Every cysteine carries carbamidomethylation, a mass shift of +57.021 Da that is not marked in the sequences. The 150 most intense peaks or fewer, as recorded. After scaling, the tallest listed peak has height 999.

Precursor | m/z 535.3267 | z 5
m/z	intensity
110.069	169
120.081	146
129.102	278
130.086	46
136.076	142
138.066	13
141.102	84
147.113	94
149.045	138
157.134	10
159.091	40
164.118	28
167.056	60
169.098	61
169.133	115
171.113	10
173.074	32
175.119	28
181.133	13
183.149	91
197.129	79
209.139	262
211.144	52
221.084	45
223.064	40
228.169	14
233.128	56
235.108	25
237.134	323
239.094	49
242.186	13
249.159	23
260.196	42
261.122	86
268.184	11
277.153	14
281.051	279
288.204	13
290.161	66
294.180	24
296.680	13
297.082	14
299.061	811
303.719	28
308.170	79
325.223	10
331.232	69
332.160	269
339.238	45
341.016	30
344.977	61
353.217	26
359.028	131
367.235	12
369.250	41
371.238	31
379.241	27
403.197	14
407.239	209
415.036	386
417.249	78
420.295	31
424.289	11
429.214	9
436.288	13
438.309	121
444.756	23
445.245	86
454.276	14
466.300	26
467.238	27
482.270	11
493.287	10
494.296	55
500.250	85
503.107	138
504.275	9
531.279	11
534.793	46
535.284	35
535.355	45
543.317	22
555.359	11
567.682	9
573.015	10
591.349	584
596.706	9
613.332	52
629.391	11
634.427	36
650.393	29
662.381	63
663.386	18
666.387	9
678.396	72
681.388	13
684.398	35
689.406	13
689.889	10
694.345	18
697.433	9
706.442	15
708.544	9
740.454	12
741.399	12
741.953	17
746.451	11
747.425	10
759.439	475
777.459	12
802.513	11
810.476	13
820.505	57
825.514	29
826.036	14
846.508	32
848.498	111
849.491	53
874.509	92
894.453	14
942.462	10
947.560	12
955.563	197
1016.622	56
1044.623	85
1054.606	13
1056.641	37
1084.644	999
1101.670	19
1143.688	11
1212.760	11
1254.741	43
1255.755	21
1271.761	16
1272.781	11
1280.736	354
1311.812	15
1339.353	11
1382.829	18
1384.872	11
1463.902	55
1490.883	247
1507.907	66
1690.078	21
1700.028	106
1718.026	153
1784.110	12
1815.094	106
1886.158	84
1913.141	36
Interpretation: HVAVPVERPVPVPIKVPVPAPYAIK
Conf.: very strong
Elemental formula: C129H210N32O29 | From protein: Tetra-peptide repeat homeobox protein 1 (100578625, A0A7M7GBH3) | Position in protein: 103-127
Fragment annotation:
y5: 591.349
y7: 759.439
b12: 1280.736
b2: 237.134
y1-18: 129.102
internal-APY: 332.160
a2: 209.139
b14: 1490.883
b4: 407.239
y9: 955.563
imm. H: 110.069
imm. Y: 136.076
internal-VPIK: 438.309
internal-VP-28: 169.133
b16-18: 1700.028
b17: 1815.094
y1: 147.113
internal-PI-28: 183.149
internal-PY: 261.122
internal-PYAI: 445.245
internal-PAPYA: 500.250
internal-PA-28: 141.102
internal-VP: 197.129
b3: 308.170
internal-PVERPV: 678.396
y3: 331.232
b3-18: 290.161
y6: 662.381
internal-PA: 169.098
internal-PY-28: 233.128
y4: 494.296
internal-PAPYAI: 613.332
internal-PI: 211.144
y1-17: 130.086
internal-PIK: 339.238
internal-PVPIK: 535.355
b24-18^2: 1254.741
y2: 260.196
internal-PVPIKV: 634.427
a4: 379.241
internal-YA: 235.108
internal-PVP: 294.180
b8^2: 444.756
y6 iso1: 663.386
internal-APYA: 403.197
internal-KV: 228.169
y2-18: 242.186
b13^2: 689.406
internal-VAVP: 367.235
internal-PVER: 482.270
internal-KVPV: 424.289
internal-VA: 171.113
internal-KVP: 325.223
internal-PAPY: 429.214

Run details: Sampled organism(s): Apis mellifera. Protein digestion was performed with trypsin. The mass spectrometer used for acquisition was Q Exactive.